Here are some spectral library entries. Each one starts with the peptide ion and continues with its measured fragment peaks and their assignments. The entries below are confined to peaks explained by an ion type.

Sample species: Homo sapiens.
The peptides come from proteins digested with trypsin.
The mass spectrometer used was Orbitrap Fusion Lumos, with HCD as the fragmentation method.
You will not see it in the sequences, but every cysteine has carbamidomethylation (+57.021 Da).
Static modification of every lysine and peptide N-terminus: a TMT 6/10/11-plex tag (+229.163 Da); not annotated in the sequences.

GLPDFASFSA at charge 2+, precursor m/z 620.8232
- 1064.560 17 b8
- 1046.551 18 b8-H2O
- 1036.562 31 a8
- 917.491 278 b7
- 899.480 612 b7-H2O
- 889.496 92 a7
- 830.459 262 b6
- 802.464 82 a6
- 759.423 449 b5
- 731.427 70 a5
- 612.356 1000 b4
- 400.276 331 b2
- 393.177 18 y4-H2O
- 372.281 86 a2
- 360.155 19 int PDF
- 324.156 22 y3
- 322.140 29 int SFS
- 306.145 37 y3-H2O
- 304.130 20 int SFS-H2O
- 287.192 60 b1
- 235.108 116 int SF
- 230.170 125 intact tag
- 217.097 13 int SF-H2O
- 213.087 14 int PD
- 207.113 172 int SF-CO
- 177.087 161 y2
- 159.076 46 y2-H2O
- 120.081 949 imm F
Probability: 99%